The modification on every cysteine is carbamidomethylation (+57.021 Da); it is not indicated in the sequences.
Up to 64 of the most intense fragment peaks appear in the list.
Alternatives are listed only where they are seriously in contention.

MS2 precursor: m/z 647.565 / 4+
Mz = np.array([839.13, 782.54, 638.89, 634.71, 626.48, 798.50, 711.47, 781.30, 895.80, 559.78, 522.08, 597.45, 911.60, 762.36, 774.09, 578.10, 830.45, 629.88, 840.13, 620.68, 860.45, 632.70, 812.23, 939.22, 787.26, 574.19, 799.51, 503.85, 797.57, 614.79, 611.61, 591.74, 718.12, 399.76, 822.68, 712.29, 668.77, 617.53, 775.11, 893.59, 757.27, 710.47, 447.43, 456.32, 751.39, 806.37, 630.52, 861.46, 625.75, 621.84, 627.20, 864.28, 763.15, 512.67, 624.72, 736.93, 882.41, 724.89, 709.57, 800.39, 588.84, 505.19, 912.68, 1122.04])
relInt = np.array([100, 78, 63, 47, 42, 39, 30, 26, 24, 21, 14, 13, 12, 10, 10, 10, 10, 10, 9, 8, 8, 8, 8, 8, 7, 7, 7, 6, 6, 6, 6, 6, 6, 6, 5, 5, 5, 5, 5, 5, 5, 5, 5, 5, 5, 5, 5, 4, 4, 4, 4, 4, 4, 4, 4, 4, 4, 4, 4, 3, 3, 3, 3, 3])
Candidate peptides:
  NNGGGHLNHSLFWELLSPNSEEK(+8.01)	90%
Modified residues: a heavy SILAC label on K23; Calculated monoisotopic mass: 2586.2343 Da; From protein: Superoxide dismutase [Mn/Fe] 1 (sodA, P0A0J1); Protein positions: 73-95; Residues whose order the peaks leave open: N1-W13, P18-K23
Identified fragments: 839.13 -> b15++, 782.54 -> b14++, 626.48 -> b17+++, 798.50 -> y7, 711.47 -> y6, 781.30 -> y7-NH3 or y21-H2O+++, 895.80 -> b16++, 559.78 -> b15+++, 522.08 -> b14+++, 597.45 -> y5-NH3 or b16+++, 911.60 -> y8, 939.22 -> b17++, 799.51 -> y7 iso1, 718.12 -> b13++, 712.29 -> y6 iso1, 893.59 -> y8-H2O

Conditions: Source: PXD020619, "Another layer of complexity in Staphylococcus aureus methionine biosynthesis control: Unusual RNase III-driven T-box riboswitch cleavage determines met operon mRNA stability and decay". Biological source: Staphylococcus aureus subsp. aureus str. Newman. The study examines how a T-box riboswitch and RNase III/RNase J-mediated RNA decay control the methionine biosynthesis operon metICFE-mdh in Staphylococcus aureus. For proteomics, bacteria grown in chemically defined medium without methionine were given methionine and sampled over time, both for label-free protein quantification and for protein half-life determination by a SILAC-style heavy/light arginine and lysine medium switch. The digesting enzyme was trypsin. Spectra were acquired by CID fragmentation. Fragments were measured at unit resolution, so match them within 0.5 m/z.